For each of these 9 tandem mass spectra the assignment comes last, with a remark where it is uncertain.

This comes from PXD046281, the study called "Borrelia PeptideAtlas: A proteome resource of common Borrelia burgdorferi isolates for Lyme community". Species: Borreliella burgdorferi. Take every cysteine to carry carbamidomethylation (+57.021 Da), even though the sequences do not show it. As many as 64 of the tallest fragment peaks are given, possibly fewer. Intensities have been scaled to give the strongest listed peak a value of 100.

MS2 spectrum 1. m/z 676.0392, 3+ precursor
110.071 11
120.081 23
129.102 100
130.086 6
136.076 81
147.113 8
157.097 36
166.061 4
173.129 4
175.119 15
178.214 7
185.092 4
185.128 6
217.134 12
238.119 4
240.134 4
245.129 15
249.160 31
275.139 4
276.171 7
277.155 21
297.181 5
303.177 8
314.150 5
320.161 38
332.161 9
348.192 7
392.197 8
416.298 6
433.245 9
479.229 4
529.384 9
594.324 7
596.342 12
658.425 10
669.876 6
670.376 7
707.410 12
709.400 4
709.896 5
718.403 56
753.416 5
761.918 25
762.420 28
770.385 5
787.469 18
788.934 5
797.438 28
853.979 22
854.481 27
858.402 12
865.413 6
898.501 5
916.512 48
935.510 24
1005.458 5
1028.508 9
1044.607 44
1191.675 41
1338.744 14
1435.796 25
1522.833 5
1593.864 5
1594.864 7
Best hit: [+42.0106]-IYLASPFFKEEEIKLR isolated at M+1 - 0.99
Calculated monoisotopic mass: 2024.0983 Da | Backbone bonds with an ion: 14 of 15 | Precursor neutral mass: 2025.096 Da (M+1 peak) | Order taken from the database: K14-L15
Marked peaks: 175.119: y1 | 416.298: y3 | 529.384: y4 | 658.425: y5 | 787.469: y6 | 916.512: y7 | 1044.607: y8 | 1191.675: y9 | 596.342: y9 2+ | 1338.744: y10 | 669.876: y10 2+ | 1435.796: y11 | 718.403: y11 2+ | 1522.833: y12 | 761.918: y12 2+ | 1593.864: y13 | 797.438: y13 2+ | 853.979: y14 2+ | 935.510: y15 2+ | 898.501: y7-H2O | 709.400: y11-H2O 2+ | 709.896: y11-NH3 2+ | 157.097: SP-CO internal | 185.092: SP internal | 185.128: LA internal | 217.134: PF-CO internal | 245.129: PF internal | 249.160: YL-CO internal | 276.171: FK internal | 277.155: YL internal | 314.150: SPF-H2O internal | 332.161: SPF internal | 348.192: YLA internal | 392.197: PFF internal | 479.229: SPFF internal | 120.081: imm F | 136.076: imm Y | 670.376: y10 2+ M+1 | 762.420: y12 2+ M+1 | 854.481: y14 2+ M+1 | 1594.864: y13 M+1

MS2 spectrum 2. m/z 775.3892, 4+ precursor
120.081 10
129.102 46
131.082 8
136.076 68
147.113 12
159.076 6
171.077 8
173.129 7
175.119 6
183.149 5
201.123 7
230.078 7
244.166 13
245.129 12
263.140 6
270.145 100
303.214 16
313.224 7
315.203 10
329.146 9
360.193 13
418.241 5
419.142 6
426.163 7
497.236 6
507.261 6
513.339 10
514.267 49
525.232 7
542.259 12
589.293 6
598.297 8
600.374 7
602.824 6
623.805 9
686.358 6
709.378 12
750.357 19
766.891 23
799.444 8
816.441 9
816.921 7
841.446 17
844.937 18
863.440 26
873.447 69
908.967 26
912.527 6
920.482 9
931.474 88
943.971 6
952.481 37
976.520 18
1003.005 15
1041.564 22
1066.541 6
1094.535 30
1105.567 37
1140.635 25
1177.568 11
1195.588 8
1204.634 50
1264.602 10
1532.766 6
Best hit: KLASLSSEDYTSAGGVDNVVEIINM[+15.9949]ADRK - 0.99
Calculated monoisotopic mass: 3097.5238 Da | Backbone bonds with an ion: 20 of 28 | Precursor neutral mass: 3097.528 Da | Order taken from the database: K1-A3, S4-L5, S7-E8, G15-V16, N18-V19, N24-A26
Marked peaks: 147.113: y1 | 303.214: y2 | 418.241: y3 | 750.357: y6 | 863.440: y7 | 976.520: y8 | 1105.567: y9 | 1204.634: y10 | 602.824: y10 2+ | 709.378: y12 2+ | 1532.766: y13 | 766.891: y13 2+ | 844.937: y15 2+ | 873.447: y16 2+ | 908.967: y17 2+ | 952.481: y18 2+ | 1003.005: y19 2+ | 313.224: b3 | 513.339: b5 | 600.374: b6 | 816.441: b8 | 931.474: b9 | 1094.535: b10 | 1195.588: b11 | 598.297: b11 2+ | 129.102: y1-H2O | 686.358: y6-CH4SO | 799.444: y7-CH4SO | 912.527: y8-CH4SO | 1041.564: y9-CH4SO | 1140.635: y10-CH4SO | 841.446: y16-CH4SO 2+ | 920.482: y18-CH4SO 2+ | 943.971: y18-NH3 2+ | 1177.568: b11-H2O | 589.293: b11-H2O 2+ | 1264.602: b12-H2O | 1066.541: a10 | 131.082: AS-CO internal | 159.076: AS internal | 173.129: SL-CO internal | 201.123: SL internal | 230.078: DN internal | 329.146: VDN internal | 419.142: SSED internal | 136.076: imm Y

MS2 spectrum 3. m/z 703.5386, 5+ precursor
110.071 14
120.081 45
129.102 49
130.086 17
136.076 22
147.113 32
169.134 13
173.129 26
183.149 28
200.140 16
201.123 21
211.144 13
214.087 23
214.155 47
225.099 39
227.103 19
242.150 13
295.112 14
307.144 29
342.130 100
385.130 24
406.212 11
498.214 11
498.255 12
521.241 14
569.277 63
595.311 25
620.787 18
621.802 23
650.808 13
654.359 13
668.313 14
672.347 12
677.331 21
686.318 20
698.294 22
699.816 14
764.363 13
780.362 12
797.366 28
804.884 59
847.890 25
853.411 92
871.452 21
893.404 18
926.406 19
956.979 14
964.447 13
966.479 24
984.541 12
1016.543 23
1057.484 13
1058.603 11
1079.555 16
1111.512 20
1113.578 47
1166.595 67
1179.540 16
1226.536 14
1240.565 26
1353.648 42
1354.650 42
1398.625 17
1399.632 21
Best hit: unknown
Precursor neutral mass: 3512.657 Da

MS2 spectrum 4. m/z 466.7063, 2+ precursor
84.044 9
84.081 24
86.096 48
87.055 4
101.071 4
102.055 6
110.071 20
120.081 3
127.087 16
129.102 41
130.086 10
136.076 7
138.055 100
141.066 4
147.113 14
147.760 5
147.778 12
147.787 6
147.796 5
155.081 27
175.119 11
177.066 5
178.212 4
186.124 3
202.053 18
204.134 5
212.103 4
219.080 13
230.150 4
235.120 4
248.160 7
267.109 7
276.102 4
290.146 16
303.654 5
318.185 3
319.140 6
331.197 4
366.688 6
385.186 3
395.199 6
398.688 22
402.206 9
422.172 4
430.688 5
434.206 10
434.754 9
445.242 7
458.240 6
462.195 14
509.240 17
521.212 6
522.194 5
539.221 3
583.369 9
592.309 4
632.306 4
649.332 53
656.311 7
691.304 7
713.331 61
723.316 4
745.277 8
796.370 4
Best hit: AM[+15.9949]GFNM[+15.9949]TK isolated at M+1 - 0.99
Calculated monoisotopic mass: 930.3939 Da | Backbone bonds with an ion: 7 of 7 | Precursor neutral mass: 931.398 Da (M+1 peak) | Order taken from the database: none
Marked peaks: 147.113: y1 | 248.160: y2 | 395.199: y3 | 509.240: y4 | 656.311: y5 | 713.331: y6 | 430.688: y7 2+ | 219.080: b2 | 276.102: b3 | 129.102: y1-H2O | 130.086: y1-NH3 | 230.150: y2-H2O | 331.197: y3-CH4SO | 445.242: y4-CH4SO | 592.309: y5-CH4SO | 649.332: y6-CH4SO | 796.370: y7-CH4SO | 398.688: y7-CH4SO 2+ | 422.172: y7-NH3 2+ | 155.081: b2-CH4SO | 212.103: b3-CH4SO | 434.206: parent-CH4SO 2+ | 84.081: imm K-NH3 | 87.055: imm N | 120.081: imm F

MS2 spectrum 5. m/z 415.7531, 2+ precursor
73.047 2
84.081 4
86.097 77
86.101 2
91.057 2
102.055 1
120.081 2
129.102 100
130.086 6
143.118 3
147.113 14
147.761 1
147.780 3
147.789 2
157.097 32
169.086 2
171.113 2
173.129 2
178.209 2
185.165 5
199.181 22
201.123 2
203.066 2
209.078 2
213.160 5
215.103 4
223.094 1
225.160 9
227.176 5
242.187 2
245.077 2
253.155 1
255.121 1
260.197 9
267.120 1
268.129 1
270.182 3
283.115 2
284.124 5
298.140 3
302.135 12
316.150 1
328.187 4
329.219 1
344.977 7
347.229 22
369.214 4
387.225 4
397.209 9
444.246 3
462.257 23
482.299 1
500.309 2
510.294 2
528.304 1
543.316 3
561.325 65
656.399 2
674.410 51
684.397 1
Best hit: [+42.0106]-IIVDSLK isolated at M+1 - 0.90
Calculated monoisotopic mass: 828.4957 Da | Backbone bonds with an ion: 6 of 6 | Precursor neutral mass: 829.492 Da (M+1 peak) | Order taken from the database: none
Marked peaks: 147.113: y1 | 260.197: y2 | 347.229: y3 | 462.257: y4 | 561.325: y5 | 674.410: y6 | 129.102: y1-H2O | 130.086: y1-NH3 | 242.187: y2-H2O | 329.219: y3-H2O | 444.246: y4-H2O | 543.316: y5-H2O | 656.399: y6-H2O | 173.129: SL-CO internal | 185.165: IV-CO internal | 201.123: SL internal | 203.066: DS internal | 213.160: IV internal | 215.103: VD internal | 284.124: VDS-H2O internal | 298.140: DSL-H2O internal | 302.135: VDS internal | 316.150: DSL internal | 328.187: IVD internal | 84.081: imm K-NH3 | 86.097: imm L/I

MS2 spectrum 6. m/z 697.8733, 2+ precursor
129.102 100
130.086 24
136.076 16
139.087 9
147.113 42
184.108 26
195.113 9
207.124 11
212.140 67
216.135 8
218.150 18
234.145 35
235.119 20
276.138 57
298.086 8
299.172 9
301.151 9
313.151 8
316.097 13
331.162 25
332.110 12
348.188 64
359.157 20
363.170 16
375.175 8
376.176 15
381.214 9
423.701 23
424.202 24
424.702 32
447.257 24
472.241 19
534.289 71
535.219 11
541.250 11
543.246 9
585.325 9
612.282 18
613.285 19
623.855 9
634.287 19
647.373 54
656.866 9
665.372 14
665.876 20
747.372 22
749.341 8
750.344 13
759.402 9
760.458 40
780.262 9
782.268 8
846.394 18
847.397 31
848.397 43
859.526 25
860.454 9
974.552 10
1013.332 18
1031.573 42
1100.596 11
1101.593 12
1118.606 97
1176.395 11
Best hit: M[+15.9949]KSGDVILSVNSK isolated at M+1 - 0.99
Calculated monoisotopic mass: 1392.7283 Da | Backbone bonds with an ion: 12 of 12 | Precursor neutral mass: 1393.732 Da (M+1 peak) | Order taken from the database: none
Marked peaks: 147.113: y1 | 234.145: y2 | 348.188: y3 | 447.257: y4 | 534.289: y5 | 647.373: y6 | 760.458: y7 | 859.526: y8 | 974.552: y9 | 1031.573: y10 | 1118.606: y11 | 623.855: y12 2+ | 276.138: b2 | 363.170: b3 | 535.219: b5 | 634.287: b6 | 747.372: b7 | 860.454: b8 | 129.102: y1-H2O | 130.086: y1-NH3 | 216.135: y2-H2O | 331.162: y3-NH3 | 1100.596: y11-H2O | 212.140: b2-CH4SO | 299.172: b3-CH4SO | 665.372: parent-CH4SO 2+ | 301.151: SVN internal | 359.157: SGDV internal | 665.876: parent-CH4SO 2+ M+1 | 1101.593: y11-H2O M+1

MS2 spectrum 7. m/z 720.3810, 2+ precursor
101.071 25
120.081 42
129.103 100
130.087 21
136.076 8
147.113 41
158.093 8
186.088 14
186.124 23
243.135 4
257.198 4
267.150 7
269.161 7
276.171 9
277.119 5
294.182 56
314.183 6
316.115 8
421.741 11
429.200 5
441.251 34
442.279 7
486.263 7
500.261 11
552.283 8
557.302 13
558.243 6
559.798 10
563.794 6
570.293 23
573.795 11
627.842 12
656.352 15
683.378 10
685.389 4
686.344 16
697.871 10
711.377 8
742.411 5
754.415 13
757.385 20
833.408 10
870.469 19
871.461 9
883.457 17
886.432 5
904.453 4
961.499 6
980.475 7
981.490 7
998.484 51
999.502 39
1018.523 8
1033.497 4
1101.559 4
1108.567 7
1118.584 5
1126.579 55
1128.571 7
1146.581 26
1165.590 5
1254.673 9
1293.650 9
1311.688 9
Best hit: no reliable match
Precursor neutral mass: 1438.747 Da

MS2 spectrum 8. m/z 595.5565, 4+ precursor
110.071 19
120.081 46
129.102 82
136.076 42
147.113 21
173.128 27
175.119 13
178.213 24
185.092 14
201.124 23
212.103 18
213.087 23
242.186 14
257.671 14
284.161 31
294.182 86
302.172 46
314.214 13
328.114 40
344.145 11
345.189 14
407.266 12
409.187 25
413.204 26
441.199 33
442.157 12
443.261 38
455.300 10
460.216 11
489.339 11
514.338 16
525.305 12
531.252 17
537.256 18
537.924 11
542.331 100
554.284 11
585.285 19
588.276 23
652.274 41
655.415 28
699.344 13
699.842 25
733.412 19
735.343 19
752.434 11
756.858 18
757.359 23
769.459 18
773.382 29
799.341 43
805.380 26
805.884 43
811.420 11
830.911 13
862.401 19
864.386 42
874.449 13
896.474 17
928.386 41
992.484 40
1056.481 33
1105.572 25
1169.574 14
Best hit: SLKNVINPDDIIKEFGADSM[+15.9949]R isolated at M+1 - 0.99
Calculated monoisotopic mass: 2377.1948 Da | Backbone bonds with an ion: 14 of 20 | Precursor neutral mass: 2378.197 Da (M+1 peak) | Order taken from the database: S1-L2, K3-N4, D10-I11, G16-D18, S19-M20
Marked peaks: 175.119: y1 | 409.187: y3 | 652.274: y6 | 799.341: y7 | 928.386: y8 | 1056.481: y9 | 1169.574: y10 | 585.285: y10 2+ | 699.344: y12 2+ | 756.858: y13 2+ | 805.380: y14 2+ | 537.256: y14 3+ | 862.401: y15 2+ | 201.124: b2 | 443.261: b4 | 542.331: b5 | 655.415: b6 | 769.459: b7 | 345.189: y3-CH4SO | 460.216: y4-CH4SO | 531.252: y5-CH4SO | 588.276: y6-CH4SO | 735.343: y7-CH4SO | 864.386: y8-CH4SO | 992.484: y9-CH4SO | 1105.572: y10-CH4SO | 773.382: y14-CH4SO 2+ | 525.305: b5-NH3 | 752.434: b7-NH3 | 173.128: a2 | 514.338: a5 | 328.114: PDD internal | 344.145: DDI internal | 441.199: PDDI internal | 442.157: NPDD internal | 455.300: LKNV internal | 554.284: PDDII internal | 120.081: imm F | 699.842: y12 2+ M+1 | 757.359: y13 2+ M+1 | 805.884: y14 2+ M+1

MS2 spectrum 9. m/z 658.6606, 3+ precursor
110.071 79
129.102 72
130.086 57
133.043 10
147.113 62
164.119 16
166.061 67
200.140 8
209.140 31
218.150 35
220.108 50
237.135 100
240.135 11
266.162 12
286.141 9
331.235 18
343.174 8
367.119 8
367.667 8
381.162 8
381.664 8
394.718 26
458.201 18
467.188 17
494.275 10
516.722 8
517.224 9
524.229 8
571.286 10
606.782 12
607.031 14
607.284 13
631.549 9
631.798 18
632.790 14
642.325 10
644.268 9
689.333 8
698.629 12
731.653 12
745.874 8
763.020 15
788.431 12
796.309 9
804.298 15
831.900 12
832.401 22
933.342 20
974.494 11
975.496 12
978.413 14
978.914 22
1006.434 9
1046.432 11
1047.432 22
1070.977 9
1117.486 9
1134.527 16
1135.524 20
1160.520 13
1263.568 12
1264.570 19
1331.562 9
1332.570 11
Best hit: no peptide assigned
Precursor neutral mass: 1972.960 Da